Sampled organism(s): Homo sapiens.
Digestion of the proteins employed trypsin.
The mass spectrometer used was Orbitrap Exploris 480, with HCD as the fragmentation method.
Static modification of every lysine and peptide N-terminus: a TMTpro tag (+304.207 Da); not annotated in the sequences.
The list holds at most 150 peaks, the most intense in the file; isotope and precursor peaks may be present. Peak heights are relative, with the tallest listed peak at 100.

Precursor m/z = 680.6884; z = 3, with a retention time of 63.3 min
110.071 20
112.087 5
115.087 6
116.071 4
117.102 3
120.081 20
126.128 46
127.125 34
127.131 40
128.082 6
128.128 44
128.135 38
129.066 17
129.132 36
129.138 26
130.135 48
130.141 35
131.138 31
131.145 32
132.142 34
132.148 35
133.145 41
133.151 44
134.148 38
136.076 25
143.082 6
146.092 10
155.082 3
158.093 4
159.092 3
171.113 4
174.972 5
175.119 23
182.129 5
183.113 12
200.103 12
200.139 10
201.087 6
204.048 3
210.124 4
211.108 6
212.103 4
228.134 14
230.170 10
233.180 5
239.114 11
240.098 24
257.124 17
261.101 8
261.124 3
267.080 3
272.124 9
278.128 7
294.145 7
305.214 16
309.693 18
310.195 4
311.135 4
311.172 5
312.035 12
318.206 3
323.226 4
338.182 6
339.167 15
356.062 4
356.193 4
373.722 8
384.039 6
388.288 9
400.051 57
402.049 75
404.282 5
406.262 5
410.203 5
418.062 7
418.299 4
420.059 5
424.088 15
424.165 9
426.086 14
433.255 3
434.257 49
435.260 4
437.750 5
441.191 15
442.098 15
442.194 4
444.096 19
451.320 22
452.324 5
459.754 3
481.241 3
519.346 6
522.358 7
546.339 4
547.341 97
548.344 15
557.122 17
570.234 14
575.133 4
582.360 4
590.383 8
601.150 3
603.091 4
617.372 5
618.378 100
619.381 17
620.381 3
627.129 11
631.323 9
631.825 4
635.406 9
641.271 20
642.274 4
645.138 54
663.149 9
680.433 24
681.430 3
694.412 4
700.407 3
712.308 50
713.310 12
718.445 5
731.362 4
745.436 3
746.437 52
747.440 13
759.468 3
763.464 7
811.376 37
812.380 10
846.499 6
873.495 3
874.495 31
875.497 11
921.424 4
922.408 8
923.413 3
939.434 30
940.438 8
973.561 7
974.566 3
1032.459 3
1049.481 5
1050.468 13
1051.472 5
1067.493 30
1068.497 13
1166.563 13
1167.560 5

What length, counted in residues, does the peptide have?
It contains 15 residues.

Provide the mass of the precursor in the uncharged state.
By the relation M = (m/z − 1.00728) × 3, M is 2039.043 Da.

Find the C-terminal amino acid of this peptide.
Arginine, written R.

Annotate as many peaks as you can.
mz,ion
112.087,R-NH3 immonium
115.087,int. AA-CO
126.128,reporter ion
127.125,reporter ion
127.131,reporter ion
128.128,reporter ion
128.135,reporter ion
129.132,reporter ion
129.138,reporter ion
130.135,reporter ion
130.141,reporter ion
131.138,reporter ion
131.145,reporter ion
132.142,reporter ion
132.148,reporter ion
133.145,reporter ion
133.151,reporter ion
134.148,reporter ion
136.076,Y immonium
143.082,int. AA
158.093,y1-NH3+
171.113,int. VA
175.119,y1+
200.103,int. AQ
200.139,int. QV-CO
201.087,int. AE
228.134,int. QV
257.124,int. QQ
261.101,y2-NH3+
267.080,int. YC
272.124,int. AAE
278.128,y2+
305.214,cleaved tag
356.193,int. QQV
406.262,a1+
424.165,y3-NH3+
434.257,b1+
435.260,b1+ M+1
441.191,y3+
442.194,y3+ M+1
519.346,a2+
547.341,b2+
548.344,b2+ M+1
570.234,y4+
590.383,a3+
618.378,b3+
619.381,b3+ M+1
620.381,b3+ M+2
641.271,y5+
642.274,y5+ M+1
712.308,y6+
713.310,y6+ M+1
718.445,a4+
746.437,b4+
747.440,b4+ M+1
811.376,y7+
812.380,y7+ M+1
846.499,a5+
874.495,b5+
875.497,b5+ M+1
921.424,y8-H2O+
922.408,y8-NH3+
923.413,y8-NH3+ M+1
939.434,y8+
940.438,y8+ M+1
973.561,b6+
974.566,b6+ M+1
1049.481,y9-H2O+
1050.468,y9-NH3+
1051.472,y9-NH3+ M+1
1067.493,y9+
1068.497,y9+ M+1
1166.563,y10+
1167.560,y10+ M+1

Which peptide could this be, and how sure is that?
ELAQQVQQVAAEYCR 0.99

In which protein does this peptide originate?
Probable ATP-dependent RNA helicase DDX5 (DDX5, P17844), residues 178 to 192.

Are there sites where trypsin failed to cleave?
No missed sites.